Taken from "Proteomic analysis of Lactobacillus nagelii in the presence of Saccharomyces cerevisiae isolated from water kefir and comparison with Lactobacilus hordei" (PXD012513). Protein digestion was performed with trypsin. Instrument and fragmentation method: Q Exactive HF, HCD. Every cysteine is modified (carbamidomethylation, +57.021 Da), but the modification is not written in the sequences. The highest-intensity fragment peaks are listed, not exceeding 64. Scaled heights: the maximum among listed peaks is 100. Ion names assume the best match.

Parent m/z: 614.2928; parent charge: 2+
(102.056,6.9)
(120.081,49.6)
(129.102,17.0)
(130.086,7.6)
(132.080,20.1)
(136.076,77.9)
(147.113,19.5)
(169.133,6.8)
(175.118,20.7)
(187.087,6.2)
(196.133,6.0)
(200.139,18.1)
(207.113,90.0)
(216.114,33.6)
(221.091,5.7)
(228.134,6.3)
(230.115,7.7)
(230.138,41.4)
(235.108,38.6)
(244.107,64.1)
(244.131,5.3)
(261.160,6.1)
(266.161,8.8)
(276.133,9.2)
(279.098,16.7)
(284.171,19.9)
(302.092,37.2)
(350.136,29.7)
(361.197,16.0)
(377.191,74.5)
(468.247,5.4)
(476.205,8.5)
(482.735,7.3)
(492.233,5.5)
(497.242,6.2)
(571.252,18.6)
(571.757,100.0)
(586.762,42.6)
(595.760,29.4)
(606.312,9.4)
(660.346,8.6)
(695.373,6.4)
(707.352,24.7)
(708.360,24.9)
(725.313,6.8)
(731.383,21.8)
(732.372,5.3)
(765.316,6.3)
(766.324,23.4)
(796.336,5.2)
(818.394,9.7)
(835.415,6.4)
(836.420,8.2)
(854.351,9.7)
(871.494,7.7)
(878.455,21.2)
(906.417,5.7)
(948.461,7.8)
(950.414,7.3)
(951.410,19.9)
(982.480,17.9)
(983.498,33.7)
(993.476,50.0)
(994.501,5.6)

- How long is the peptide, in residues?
  Number of residues: 10.

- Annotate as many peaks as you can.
  y1 147.113
y2 284.171
y5 660.346
y6 731.383
y7 878.455
y8 993.476
y8^2 497.242
b2 235.108
b3 350.136
y1-H2O 129.102
y1-NH3 130.086
y2-H2O 266.161
a2 207.113
imm. F 120.081
imm. Y 136.076

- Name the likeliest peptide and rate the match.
  - AYDFANYVHK - almost certain, 99%